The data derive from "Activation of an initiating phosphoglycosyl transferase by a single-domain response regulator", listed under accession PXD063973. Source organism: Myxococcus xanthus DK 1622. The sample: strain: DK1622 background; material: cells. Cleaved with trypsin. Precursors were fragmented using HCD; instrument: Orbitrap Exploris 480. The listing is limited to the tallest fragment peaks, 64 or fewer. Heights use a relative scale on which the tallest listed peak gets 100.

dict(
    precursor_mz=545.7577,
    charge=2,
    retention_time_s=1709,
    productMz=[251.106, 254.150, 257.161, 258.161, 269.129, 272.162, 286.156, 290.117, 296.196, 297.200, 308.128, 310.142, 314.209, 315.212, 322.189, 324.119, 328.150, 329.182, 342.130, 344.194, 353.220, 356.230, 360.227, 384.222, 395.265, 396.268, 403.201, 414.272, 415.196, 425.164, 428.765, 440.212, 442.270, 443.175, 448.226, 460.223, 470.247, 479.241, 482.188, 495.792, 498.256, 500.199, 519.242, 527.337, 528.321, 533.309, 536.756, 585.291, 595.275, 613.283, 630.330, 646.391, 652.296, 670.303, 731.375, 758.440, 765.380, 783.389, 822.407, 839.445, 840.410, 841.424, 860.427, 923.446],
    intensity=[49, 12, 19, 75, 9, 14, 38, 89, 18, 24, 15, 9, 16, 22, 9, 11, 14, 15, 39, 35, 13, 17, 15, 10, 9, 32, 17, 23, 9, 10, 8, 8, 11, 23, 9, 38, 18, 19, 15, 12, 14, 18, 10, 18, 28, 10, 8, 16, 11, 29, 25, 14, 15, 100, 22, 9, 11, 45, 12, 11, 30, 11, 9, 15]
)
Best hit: DPETGLGIGTM
Conf.: near certain
Mods: none | Molecular formula: C45H75N11O18S | Calculated monoisotopic mass: 1089.5012 Da | Precursor error: -0.3 ppm | Matched intensity: 55% | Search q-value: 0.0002 | Taxon: Myxococcus xanthus | Order taken from the database: D1-E3, T10-M11
Peak assignments:
mz,ion
251.106,y2
254.150,internal TGL-H2O
272.162,internal TGL
290.117,y3-H2O
308.128,y3
310.142,internal PET-H2O
324.119,b3-H2O
328.150,internal PET
329.182,internal TGLG
342.130,b3
403.201,y4-H2O
425.164,b4-H2O
443.175,b4
460.223,y5-H2O
482.188,b5-H2O
498.256,internal PETGL
500.199,b5
536.756,parent-H2O^2
585.291,a6
595.275,b6-H2O
613.283,b6
630.330,y7-H2O
652.296,b7-H2O
670.303,b7
731.375,y8-H2O
765.380,b8-H2O
783.389,b8
822.407,b9-H2O
840.410,b9
923.446,b10-H2O